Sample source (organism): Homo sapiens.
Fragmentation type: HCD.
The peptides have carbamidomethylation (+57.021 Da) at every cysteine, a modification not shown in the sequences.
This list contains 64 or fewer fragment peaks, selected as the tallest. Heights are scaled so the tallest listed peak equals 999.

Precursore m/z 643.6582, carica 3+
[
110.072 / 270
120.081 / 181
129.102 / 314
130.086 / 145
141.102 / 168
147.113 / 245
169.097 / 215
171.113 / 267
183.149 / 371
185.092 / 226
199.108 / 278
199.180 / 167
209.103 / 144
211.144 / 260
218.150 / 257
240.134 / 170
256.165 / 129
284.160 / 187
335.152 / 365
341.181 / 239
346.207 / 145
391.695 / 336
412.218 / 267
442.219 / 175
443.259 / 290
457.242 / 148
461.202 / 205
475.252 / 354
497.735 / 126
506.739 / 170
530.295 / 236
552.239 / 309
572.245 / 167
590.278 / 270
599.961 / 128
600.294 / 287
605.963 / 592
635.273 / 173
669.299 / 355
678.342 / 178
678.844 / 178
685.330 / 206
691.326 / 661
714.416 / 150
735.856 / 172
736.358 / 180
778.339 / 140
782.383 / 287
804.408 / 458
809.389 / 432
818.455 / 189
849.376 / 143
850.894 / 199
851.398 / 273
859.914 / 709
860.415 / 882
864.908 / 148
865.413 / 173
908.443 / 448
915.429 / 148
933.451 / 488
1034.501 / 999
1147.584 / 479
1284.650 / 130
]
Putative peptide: LPTFDAHLTELTDEQAK
Confidence: 0.99
Modified residues: none
Calculated monoisotopic mass: 1927.9527 Da
Precursor error: +0.0 ppm
Organism: Homo sapiens
Order taken from the database: none
Annotated peaks: 1034.501 (y9), 860.415 (y15^2+i), 859.914 (y15^2), 691.326 (y6), 605.963 (y16^3), 933.451 (y8), 1147.584 (y10), 804.408 (y7), 908.443 (y16^2), 809.389 (y14^2), 183.149 (a2), 669.299 (int(PTFDAH)), 475.252 (y4), 391.695 (b7^2), 129.102 (y1-H2O), 782.383 (b7), 199.108 (int(PT)), 851.398 (y15-NH3^2), 590.278 (y5), 110.072 (Imm-H), 171.113 (int(PT-CO)), 211.144 (b2), 218.150 (y2), 147.113 (y1), 461.202 (int(PTFD)), 120.081 (Imm-F), 736.358 (y13^2+i), 678.844 (y12^2+i), 678.342 (y12^2), 735.856 (y13^2), 457.242 (y4-H2O), 130.086 (y1-NH3), 346.207 (y3), 209.103 (int(AH)), 1284.650 (y11)